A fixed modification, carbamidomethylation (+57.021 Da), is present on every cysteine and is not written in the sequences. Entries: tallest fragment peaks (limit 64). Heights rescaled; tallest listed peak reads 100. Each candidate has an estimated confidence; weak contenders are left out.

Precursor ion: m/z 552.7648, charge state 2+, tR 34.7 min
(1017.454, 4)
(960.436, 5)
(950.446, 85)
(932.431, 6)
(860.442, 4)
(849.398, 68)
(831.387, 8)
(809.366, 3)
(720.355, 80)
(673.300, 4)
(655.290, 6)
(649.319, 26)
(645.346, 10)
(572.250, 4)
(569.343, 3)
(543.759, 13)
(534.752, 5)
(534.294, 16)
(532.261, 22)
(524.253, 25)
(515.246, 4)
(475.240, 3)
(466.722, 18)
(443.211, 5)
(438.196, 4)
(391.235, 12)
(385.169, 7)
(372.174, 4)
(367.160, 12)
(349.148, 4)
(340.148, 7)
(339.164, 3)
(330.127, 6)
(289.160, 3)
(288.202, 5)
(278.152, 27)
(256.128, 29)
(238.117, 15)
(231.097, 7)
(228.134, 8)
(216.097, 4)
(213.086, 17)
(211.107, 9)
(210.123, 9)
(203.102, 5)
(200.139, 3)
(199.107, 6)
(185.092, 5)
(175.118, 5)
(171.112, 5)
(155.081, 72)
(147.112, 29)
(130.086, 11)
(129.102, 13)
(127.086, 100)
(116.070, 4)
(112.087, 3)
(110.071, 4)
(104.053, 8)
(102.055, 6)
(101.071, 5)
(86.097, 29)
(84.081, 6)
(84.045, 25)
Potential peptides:
  GPTEADE[+14.0157]LMK, 90%
Modifications: methylation on E7; Error: -1.7 ppm; Bonds covered: 9 of 9; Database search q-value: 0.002; Observed mass: 1103.515 Da; Residues the ladder does not order: none
Peak labels:
mz,ion
84.045,E-H2O immonium
84.081,K-NH3 immonium
86.097,L/I immonium
102.055,E immonium
104.053,M immonium
127.086,a2
129.102,y1-H2O
130.086,y1-NH3
147.112,y1
155.081,b2
171.112,internal-PT-CO
199.107,internal-PT
203.102,internal-TE-CO
213.086,internal-TE-H2O
228.134,a3
231.097,internal-TE
238.117,b3-H2O
256.128,b3
278.152,y2
330.127,internal-ADE[+14.0157]
367.160,b4-H2O
372.174,internal-DE[+14.0157]L
385.169,b4
391.235,y3
438.196,b5-H2O
443.211,internal-ADE[+14.0157]L
466.722,y8-H2O++
515.246,y9-H2O++
524.253,y9++
534.294,y4
543.759,precursor-H2O++
649.319,y5
720.355,y6
809.366,b8-H2O
831.387,y7-H2O
849.398,y7
932.431,y8-H2O
950.446,y8

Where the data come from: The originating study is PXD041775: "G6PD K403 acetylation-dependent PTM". Source species: Homo sapiens. Proteolytic enzyme: trypsin. Precursors were fragmented using HCD; instrument: Q Exactive.